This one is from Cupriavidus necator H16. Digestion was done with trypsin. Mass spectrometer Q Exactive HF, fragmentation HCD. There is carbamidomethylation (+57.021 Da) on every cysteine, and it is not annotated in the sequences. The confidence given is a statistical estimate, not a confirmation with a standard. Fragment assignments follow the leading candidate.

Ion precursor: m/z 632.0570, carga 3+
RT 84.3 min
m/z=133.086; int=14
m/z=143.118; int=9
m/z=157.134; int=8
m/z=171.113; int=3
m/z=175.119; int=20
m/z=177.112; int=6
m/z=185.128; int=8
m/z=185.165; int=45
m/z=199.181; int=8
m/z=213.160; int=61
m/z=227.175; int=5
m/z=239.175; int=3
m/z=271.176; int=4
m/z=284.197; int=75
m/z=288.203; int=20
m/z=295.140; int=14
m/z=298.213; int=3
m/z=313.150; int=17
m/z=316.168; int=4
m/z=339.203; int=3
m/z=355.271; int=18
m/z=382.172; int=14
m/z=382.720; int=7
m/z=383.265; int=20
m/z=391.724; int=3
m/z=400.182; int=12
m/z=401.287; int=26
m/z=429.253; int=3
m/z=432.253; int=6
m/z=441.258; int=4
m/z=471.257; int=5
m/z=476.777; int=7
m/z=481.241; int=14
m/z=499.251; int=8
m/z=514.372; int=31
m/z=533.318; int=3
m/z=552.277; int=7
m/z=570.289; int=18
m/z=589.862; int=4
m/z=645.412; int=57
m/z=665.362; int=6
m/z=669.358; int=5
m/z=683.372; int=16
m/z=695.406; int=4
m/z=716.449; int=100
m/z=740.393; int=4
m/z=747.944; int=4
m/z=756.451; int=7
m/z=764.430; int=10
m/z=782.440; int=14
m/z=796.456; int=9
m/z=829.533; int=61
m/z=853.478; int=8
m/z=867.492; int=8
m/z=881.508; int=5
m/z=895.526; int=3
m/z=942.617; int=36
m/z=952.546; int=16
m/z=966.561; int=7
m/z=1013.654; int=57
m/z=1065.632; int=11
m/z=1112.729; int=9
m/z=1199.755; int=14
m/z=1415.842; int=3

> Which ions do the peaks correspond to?
175.119  y(1)+
288.203  y(2)+
401.287  y(3)+
514.372  y(4)+
645.412  y(5)+
716.449  y(6)+
829.533  y(7)+
942.617  y(8)+
1013.654  y(9)+
1112.729  y(10)+
1199.755  y(11)+
756.451  y(14)++
213.160  b(2)+
284.197  b(3)+
383.265  b(4)+
695.406  b(7)+
782.440  b(8)+
881.508  b(9)+
952.546  b(10)+
1065.632  b(11)+
271.176  y(2)-NH3+
747.944  y(14)-NH3++
764.430  b(8)-H2O+
185.165  a(2)+
355.271  a(4)+
143.118  internal-AV-CO
157.134  internal-LA-CO
171.113  internal-AV
185.128  internal-LA
199.181  internal-LL-CO
227.175  internal-LL
295.140  internal-PSQ-H2O
298.213  internal-ALL
313.150  internal-PSQ
316.168  internal-LAM
400.182  internal-PSQS
429.253  internal-LLAM
499.251  internal-PSQSV
570.289  internal-PSQSVA

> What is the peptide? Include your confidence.
1) VLAVPSQSVALLAMLLLR (almost certain, 99%)

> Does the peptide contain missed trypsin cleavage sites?
None present.

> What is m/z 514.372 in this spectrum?
The ion y(4)+ gives the peak at m/z 514.372; it corresponds to the last 4 residues (LLLR), charge 1+.